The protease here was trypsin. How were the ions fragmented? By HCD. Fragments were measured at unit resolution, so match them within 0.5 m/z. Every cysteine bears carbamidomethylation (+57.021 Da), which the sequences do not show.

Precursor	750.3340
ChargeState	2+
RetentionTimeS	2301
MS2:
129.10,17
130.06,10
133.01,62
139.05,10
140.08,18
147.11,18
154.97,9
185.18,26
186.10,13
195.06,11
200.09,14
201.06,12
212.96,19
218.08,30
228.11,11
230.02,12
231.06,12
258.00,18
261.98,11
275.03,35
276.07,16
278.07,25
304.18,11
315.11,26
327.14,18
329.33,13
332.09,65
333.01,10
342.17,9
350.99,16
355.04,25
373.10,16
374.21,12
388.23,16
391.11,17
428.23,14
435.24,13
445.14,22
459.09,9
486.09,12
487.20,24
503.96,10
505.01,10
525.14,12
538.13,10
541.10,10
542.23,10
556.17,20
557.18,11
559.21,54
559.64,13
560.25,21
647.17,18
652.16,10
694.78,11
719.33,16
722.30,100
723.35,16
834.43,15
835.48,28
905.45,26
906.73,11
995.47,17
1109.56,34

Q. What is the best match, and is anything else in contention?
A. ETCNCLYNINAK
Estimated confidence: confident, 99%

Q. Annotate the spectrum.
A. 722.30: y(6), 332.09: y(3), 559.21: y(5), 1109.56: y(9), 218.08: y(2), 835.48: y(7), 315.11: y(3)-NH3, 487.20: b(4)-H2O, 445.14: y(4), 212.96: b(2)-H2O, 147.11: y(1), 647.17: b(5)-H2O, 129.10: y(1)-H2O, 995.47: y(8), 391.11: b(3), 373.10: b(3)-H2O, 723.35: y(6) isotope, 200.09: y(2)-H2O, 428.23: y(4)-NH3, 231.06: b(2), 505.01: b(4)